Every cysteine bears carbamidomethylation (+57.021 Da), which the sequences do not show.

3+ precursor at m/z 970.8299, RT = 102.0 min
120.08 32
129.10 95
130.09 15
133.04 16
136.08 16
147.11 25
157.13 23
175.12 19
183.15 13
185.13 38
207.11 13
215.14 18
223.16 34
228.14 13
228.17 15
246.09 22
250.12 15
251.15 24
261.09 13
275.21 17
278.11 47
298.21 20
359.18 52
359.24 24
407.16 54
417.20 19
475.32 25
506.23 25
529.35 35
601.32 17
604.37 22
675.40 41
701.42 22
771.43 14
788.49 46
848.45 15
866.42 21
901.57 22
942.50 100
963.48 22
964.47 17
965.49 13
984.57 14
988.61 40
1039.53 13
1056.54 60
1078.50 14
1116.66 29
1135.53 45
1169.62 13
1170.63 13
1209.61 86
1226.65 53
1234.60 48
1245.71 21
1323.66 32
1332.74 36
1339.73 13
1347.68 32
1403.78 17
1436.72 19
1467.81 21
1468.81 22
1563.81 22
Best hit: KVIGSDTFDN(+0.98)GVICASEQSIIAETVKK (very likely)
Chemical formula: C125H208N32O45S
Monoisotopic mass: 2909.4692 Da
Precursor mass error: -0.5 ppm
Explained intensity: 40%
Bond coverage: 19 of 26
Precursor neutral mass: 2909.468 Da
Residues the ladder does not order: K1-V2, I3-F8, T24-V25
Fragment ions: 120.08 is Imm-F; 129.10 is y1-H2O; 130.09 is y1-NH3; 133.04 is Imm-C(cam); 147.11 is y1; 228.17 is b2; 275.21 is y2; 298.21 is internal IIA; 475.32 is y4; 604.37 is y5; 675.40 is y6; 788.49 is y7; 848.45 is b8; 901.57 is y8; 963.48 is b9; 988.61 is y9; 1078.50 is b10; 1116.66 is y10; 1135.53 is b11; 1234.60 is b12; 1245.71 is y11; 1332.74 is y12; 1347.68 is b13; 1403.78 is y13; 1563.81 is y14

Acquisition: Cell pellets lysed by bead beating in TEAB/NaDOC/B-PER, TCA precipitation, reduction, alkylation, trypsin digestion, HLB SPE; nanoLC C18 (EASY-nLC 1200) with Q Exactive Plus Orbitrap, DDA top 10, label-free quantification. Sample details: organism: Clostridium kluyveri-dominated enrichment culture; material: cell pellet; medium: mineral medium. The sample was digested using trypsin. Peptide fragmentation: HCD.